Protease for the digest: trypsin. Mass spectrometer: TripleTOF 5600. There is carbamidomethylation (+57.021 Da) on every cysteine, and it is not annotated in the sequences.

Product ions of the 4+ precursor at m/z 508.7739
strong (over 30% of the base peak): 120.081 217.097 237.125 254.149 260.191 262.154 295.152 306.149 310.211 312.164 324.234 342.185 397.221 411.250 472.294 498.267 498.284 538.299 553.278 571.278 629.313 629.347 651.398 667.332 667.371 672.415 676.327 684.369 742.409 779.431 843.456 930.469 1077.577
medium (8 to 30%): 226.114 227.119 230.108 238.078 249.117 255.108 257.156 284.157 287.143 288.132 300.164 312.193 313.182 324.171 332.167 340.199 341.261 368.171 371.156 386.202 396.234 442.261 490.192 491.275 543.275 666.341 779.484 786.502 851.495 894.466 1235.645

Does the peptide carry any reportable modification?
None.

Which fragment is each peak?
y3 411.250
y4 498.284
y5 629.313
y6 742.409
y7 843.456
y8 930.469
y11 1235.645
b4 386.202
b6 571.278
b7 684.369
y2-NH3 295.152
y12-NH3^2 666.341
b6-H2O 553.278
b7-NH3 667.332
b8-H2O 779.431
a3 257.156
internal SVH 324.171
internal IMS 332.167
F immonium 120.081

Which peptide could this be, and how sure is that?
LGNTQGIISAFSTIMSVHR
Confidence in the match: high, 99%

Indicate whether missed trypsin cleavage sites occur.
Zero missed sites.

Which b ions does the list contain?
b4, b6 and b7.

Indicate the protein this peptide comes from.
ATP synthase peripheral stalk subunit OSCP, mitochondrial (Atp5po, Q9DB20), residues 118 to 136.